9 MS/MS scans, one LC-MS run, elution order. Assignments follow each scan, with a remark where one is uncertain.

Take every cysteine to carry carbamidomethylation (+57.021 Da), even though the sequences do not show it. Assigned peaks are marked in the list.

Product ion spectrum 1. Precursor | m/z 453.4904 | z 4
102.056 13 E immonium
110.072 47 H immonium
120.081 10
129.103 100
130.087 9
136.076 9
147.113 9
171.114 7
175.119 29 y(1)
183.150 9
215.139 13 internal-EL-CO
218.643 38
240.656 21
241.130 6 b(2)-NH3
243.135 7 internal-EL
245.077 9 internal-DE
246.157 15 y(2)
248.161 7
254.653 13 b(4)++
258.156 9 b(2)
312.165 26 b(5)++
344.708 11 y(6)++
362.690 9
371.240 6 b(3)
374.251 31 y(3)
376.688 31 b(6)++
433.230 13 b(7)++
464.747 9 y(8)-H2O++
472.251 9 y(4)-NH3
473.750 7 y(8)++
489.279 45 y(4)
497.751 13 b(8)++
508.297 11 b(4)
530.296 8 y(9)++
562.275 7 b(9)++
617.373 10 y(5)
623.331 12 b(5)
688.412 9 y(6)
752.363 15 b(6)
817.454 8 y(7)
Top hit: TRLHDELEEAKDKAR
Confidence: almost certain
Modified residues: none
Precursor mass error: -0.5 ppm
Observed mass: 1809.932 Da

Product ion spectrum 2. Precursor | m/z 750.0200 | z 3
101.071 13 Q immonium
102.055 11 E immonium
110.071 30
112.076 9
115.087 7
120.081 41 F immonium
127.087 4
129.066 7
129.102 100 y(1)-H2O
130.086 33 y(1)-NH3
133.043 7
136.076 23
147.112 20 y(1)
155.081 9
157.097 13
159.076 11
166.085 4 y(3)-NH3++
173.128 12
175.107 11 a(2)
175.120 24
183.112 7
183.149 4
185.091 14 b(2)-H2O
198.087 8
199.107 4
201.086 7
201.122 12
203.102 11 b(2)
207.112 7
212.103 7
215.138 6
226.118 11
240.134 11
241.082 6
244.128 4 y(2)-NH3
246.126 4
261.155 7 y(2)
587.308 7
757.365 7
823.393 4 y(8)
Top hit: TTGASFEKAQQEFATGVM[Oxidation]SNK
Confidence: about even
Observed mass: 2247.038 Da

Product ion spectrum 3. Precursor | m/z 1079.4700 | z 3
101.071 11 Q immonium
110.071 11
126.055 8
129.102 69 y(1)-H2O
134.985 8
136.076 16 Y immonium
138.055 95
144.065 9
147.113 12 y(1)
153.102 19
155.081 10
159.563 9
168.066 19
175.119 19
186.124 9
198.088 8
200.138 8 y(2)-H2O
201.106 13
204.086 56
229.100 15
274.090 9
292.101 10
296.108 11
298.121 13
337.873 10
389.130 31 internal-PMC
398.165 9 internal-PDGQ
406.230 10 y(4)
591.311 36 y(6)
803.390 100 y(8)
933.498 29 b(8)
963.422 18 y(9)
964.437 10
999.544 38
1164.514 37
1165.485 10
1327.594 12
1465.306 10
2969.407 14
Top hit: KVYELSNVQEDSQPMCYSNCPDGQSTAK with an M+1 precursor
Confidence: more likely than not
Observed mass: 3235.388 Da (M+1 peak)

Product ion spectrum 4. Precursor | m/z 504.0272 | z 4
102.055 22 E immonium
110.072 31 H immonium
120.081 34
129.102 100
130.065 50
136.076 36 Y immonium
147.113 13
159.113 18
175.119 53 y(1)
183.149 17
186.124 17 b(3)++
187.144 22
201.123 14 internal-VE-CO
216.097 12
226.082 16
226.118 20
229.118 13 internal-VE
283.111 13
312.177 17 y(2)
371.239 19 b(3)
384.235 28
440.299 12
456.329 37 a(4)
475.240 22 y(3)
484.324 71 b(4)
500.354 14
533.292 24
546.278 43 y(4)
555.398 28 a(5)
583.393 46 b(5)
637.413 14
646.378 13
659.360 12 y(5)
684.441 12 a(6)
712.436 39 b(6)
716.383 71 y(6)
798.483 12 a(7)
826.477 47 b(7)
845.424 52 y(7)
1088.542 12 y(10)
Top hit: RITIVENVGSVEGLAYHR
Confidence: almost certain
Modified residues: none
Precursor mass error: -0.3 ppm
Observed mass: 2012.080 Da

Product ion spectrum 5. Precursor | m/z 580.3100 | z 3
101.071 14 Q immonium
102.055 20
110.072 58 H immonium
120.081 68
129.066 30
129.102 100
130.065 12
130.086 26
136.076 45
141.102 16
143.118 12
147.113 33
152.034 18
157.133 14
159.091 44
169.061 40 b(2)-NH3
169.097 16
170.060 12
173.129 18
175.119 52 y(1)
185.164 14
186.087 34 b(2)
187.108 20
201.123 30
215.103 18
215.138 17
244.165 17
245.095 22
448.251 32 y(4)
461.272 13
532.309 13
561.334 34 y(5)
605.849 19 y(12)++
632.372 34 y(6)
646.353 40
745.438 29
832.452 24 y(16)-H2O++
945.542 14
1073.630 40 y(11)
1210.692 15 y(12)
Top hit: GQPM[Oxidation]VHGALSLALSSVR
Confidence: highly likely
Modified residues: oxidation on M4
Precursor mass error: -6.6 ppm
Observed mass: 1737.908 Da

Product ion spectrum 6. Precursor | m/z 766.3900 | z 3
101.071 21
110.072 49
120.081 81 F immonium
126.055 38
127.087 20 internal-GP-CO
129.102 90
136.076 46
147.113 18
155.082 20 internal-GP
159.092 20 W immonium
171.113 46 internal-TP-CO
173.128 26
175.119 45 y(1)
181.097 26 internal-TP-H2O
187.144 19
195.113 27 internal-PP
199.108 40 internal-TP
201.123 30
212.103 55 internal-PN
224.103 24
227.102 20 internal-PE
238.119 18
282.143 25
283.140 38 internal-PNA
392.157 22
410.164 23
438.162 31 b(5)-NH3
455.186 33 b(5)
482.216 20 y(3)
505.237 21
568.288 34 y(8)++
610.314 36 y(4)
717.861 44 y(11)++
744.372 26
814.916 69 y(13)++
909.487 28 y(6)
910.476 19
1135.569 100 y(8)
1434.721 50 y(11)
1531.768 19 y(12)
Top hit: DGPNALTPPPTTPEWIKFCR
Confidence: highly likely
Modified residues: only the fixed ones
Precursor mass error: +7.5 ppm
Observed mass: 2296.148 Da

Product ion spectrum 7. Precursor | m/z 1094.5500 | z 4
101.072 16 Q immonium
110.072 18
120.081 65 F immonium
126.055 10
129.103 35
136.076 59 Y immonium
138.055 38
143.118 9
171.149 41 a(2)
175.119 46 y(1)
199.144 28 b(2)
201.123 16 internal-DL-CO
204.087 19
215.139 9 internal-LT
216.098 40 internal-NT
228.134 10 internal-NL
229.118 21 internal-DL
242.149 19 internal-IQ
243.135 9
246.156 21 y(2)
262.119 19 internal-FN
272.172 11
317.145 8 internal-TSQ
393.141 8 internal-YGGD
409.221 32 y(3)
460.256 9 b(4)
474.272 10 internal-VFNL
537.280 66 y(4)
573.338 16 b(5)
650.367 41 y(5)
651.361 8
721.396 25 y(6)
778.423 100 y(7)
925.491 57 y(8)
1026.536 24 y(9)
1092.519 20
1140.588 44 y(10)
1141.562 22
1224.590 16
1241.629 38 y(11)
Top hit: VVFNLNTYKTKEEM[Oxidation]IVATSQTSQYGGDLTNTFGAIQYAR
Confidence: highly likely
Modified residues: oxidation on M14
Precursor mass error: +5.3 ppm
Observed mass: 4374.171 Da

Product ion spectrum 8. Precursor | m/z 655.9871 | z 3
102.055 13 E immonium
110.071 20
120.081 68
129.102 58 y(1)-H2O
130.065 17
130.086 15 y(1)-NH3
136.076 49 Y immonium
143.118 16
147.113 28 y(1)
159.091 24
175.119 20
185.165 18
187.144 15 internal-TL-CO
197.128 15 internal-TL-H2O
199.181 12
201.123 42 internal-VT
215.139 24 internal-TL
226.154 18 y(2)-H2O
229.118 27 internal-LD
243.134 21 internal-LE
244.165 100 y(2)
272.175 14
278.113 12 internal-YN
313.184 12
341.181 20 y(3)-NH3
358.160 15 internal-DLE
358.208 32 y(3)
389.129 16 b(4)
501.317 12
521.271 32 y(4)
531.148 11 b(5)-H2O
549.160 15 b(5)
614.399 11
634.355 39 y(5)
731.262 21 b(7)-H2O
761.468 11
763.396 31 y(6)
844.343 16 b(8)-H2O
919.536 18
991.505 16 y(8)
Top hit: N[Deamidated]GDTCVTLLDLELYNPK
Confidence: almost certain
Modified residues: deamidation on N1
Precursor mass error: -0.3 ppm
Observed mass: 1964.939 Da

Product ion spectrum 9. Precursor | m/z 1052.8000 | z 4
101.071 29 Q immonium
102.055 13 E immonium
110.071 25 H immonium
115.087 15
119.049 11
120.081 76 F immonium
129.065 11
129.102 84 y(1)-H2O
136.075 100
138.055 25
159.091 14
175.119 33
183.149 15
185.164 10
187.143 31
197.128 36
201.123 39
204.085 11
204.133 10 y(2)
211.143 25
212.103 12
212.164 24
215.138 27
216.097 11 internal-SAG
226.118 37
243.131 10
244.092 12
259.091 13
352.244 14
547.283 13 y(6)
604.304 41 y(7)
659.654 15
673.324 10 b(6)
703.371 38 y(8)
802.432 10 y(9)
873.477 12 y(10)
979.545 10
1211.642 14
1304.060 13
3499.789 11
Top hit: GMEELIPLVNKLQDAFSSIGQSCHLDLPQIAVVGGQSAGK with an M+1 precursor
Confidence: about even
Observed mass: 4207.171 Da (M+1 peak)

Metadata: The sample analysed here came from Homo sapiens. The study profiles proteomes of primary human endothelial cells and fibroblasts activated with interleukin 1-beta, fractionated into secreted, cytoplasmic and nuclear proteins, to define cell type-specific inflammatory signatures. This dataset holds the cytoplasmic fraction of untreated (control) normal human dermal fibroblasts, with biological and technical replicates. Recorded for this sample: material: primary fibroblasts; treatment: untreated control; extract: cytoplasmic fraction; method: LC-MS/MS data-dependent, Q Exactive, label-free. Digestion of the proteins employed trypsin. For these spectra the fragmentation method was HCD.